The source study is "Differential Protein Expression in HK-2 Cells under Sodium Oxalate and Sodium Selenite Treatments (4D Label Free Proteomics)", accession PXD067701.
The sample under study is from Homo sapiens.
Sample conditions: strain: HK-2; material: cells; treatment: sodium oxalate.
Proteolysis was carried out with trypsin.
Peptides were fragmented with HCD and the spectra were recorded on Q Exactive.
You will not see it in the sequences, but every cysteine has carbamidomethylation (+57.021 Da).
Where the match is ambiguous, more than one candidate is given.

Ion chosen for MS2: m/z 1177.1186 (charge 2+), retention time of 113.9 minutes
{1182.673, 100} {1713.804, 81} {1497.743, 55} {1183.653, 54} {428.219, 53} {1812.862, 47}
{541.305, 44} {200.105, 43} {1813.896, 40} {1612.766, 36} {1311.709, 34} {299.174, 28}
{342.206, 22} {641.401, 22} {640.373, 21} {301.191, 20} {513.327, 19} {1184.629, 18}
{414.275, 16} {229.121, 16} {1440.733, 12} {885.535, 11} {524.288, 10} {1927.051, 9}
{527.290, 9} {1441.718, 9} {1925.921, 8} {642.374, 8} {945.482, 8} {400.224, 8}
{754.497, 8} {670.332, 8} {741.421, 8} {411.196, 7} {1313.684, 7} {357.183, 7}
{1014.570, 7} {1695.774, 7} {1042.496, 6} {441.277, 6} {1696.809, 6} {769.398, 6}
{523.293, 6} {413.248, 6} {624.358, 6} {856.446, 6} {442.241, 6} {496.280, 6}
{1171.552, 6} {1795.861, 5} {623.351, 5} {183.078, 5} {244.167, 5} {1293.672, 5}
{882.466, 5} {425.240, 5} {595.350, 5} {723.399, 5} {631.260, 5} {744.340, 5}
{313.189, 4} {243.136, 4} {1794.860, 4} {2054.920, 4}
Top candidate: AQVEIVTDGEEPAEMIQVLGPK
Chance of being right: 90%
Could also be: none found
Elemental formula: C102H169N25O36S
Calculated mass: 2352.1883 Da
Precursor mass error: +14.6 ppm
Bonds covered: 17 of 21
Observed mass: 2352.223 Da
Residues whose order the peaks leave open: A1-Q2, P12-A13, Q17-V18, P21-K22
Ions assigned: b2-NH3 = 183.078, b2 = 200.105, internal VE = 229.121, internal EI = 243.136, y2 = 244.167, b3 = 299.174, y3 = 301.191, internal VEI = 342.206, internal QVE = 357.183, a4 = 400.224, b4-NH3 = 411.196, y4 = 414.275, b4 = 428.219, internal VEIV = 441.277, b5-H2O = 523.293, b5 = 541.305, b6-NH3 = 623.351, b6 = 640.373, y6 = 641.401, internal PAEMIQ = 670.332, b7-H2O = 723.399, b7 = 741.421, y7 = 754.497, b8 = 856.446, y8 = 885.535, y9 = 1014.570, b10 = 1042.496, b11 = 1171.552, y11 = 1182.673, y12-H2O = 1293.672, y12 = 1311.709, y13 = 1440.733, y14 = 1497.743, y15 = 1612.766, b16-NH3 = 1695.774, y16-NH3 = 1696.809, y17-NH3 = 1795.861